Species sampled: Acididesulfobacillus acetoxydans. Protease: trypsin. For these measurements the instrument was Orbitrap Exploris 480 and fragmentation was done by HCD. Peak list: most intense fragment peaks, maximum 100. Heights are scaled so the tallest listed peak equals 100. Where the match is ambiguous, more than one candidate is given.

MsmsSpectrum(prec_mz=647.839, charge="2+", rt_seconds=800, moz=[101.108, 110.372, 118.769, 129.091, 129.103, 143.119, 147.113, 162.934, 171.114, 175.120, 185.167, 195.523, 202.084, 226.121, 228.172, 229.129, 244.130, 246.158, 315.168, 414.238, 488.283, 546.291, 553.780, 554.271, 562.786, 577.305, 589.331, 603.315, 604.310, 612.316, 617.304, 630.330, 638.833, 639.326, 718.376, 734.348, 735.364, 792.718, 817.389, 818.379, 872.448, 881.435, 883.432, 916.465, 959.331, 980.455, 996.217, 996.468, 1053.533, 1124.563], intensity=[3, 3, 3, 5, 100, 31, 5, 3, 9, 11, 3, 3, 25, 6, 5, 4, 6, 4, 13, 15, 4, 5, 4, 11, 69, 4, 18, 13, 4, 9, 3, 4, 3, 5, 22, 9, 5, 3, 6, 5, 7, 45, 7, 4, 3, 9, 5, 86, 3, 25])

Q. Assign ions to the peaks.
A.
996.47  y8
562.79  y9++
881.44  y7
143.12  a2
1124.56  y9
718.38  y6
589.33  y5
414.24  b4
603.32  y10-H2O++
554.27  y9-NH3++
175.12  y1
612.32  y10++
171.11  b2
244.13  int. KD
639.33  parent-NH3++
228.17  int. VK
577.31  b5
553.78  y9-H2O++
246.16  y2
229.13  y2-NH3
488.28  y4
638.83  parent-H2O++
101.11  K immonium

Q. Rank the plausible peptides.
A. AVKDYETEIAR
Estimated confidence: confident
Probable co-eluting peptide: SNIVM[Oxidation]MGPTGSGK (2+), giving y1 147.11, b2 202.08, b3 315.17, y6 546.29, y8 734.35, y10 980.46